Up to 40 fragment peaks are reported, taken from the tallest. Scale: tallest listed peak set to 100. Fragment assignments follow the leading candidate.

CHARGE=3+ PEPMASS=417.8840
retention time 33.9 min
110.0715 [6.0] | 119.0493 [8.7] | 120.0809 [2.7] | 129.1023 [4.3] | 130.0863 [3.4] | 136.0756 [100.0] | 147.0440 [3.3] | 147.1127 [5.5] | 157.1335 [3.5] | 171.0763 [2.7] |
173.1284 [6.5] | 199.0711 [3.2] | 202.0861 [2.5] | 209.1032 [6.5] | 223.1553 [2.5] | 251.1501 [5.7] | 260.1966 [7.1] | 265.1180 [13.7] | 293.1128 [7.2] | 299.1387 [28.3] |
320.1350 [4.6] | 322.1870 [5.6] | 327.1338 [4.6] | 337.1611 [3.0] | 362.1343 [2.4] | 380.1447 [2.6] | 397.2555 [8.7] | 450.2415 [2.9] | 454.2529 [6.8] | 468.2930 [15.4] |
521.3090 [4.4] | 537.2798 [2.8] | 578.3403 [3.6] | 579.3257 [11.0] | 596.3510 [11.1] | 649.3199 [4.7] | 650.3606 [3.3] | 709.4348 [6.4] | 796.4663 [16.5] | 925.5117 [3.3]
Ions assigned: 147.1127 -> y(1) +K | 260.1966 -> y(2) +L | 397.2555 -> y(3) +H | 468.2930 -> y(4) +A | 596.3510 -> y(5) +Q | 709.4348 -> y(6) +L | 796.4663 -> y(7) +S | 925.5117 -> y(8) +Q[Deamidated] | 327.1338 -> b(2) +YY | 129.1023 -> y(1)-H2O | 130.0863 -> y(1)-NH3 | 579.3257 -> y(5)-NH3 | 454.2529 -> y(8)-H2O²⁺ | 299.1387 -> a(2) | 209.1032 -> internal-AH | 223.1553 -> internal-HL-CO | 251.1501 -> internal-HL | 265.1180 -> internal-YQ[Deamidated]-CO | 293.1128 -> internal-YQ[Deamidated] | 322.1870 -> internal-AHL | 337.1611 -> internal-QAH | 362.1343 -> internal-YQ[Deamidated]S-H2O | 380.1447 -> internal-YQ[Deamidated]S | 110.0715 -> H immonium | 136.0756 -> Y immonium
Shortlist:
* YYQ[Deamidated]SLQAHLK - 99%
Intensity explained: 83%
Backbone bonds with an ion: 8 of 9
Observed mass: 1250.630 Da

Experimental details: The sample analysed here came from Homo sapiens. Proteolytic enzyme: trypsin. Peptide fragmentation: HCD.